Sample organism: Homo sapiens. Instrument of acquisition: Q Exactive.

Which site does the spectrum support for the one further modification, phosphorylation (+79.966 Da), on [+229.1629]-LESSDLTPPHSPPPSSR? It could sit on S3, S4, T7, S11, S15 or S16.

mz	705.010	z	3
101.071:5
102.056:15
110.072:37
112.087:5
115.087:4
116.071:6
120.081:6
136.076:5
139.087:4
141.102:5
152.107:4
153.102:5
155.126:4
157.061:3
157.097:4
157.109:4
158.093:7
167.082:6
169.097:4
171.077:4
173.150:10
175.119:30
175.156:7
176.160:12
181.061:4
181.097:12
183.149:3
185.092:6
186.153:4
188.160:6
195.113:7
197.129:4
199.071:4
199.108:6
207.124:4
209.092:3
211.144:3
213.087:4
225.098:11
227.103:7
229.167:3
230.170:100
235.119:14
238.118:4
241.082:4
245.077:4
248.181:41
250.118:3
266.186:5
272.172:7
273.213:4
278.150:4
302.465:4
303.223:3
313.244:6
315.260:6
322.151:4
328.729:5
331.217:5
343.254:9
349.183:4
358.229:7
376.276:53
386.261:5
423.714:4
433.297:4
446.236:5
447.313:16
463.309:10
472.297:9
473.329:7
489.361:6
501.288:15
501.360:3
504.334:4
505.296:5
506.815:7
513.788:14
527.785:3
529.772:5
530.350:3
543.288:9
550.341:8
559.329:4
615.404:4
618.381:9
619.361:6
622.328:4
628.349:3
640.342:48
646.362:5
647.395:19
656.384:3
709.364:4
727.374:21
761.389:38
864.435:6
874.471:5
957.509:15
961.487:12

The site is T7: [+229.1629]-LESSDLT[+79.9663]PPHSPPPSSR. On the basis of b_4 at 646.362, b_5 at 761.389 and b_6 at 874.471, the site that fits is T7, not S4. The evidence from b_4 at 646.362, b_5 at 761.389 and b_6 at 874.471 fits T7 and not S3. The site that agrees with y_7 at 727.374, y_8 at 864.435 and y_9 at 961.487 is T7 and not S11.

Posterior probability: 0.99
Fragment matches: 102.056 is imm. E; 110.072 is imm. H; 112.087 is imm. R-NH3; 157.109 is y_1-H2O; 158.093 is y_1-NH3; 175.119 is y_1; 230.170 is whole tag; 315.260 is a_1; 322.151 is internal PHS; 343.254 is b_1; 349.183 is y_3; 423.714 is y_8-H2O²⁺; 446.236 is y_4; 472.297 is b_2; 529.772 is y_10²⁺; 543.288 is y_5; 559.329 is b_3; 622.328 is y_6-H2O; 628.349 is b_4-H2O; 640.342 is y_6; 646.362 is b_4; 709.364 is y_7-H2O; 727.374 is y_7; 761.389 is b_5; 864.435 is y_8; 874.471 is b_6; 957.509 is b_7-H3PO4; 961.487 is y_9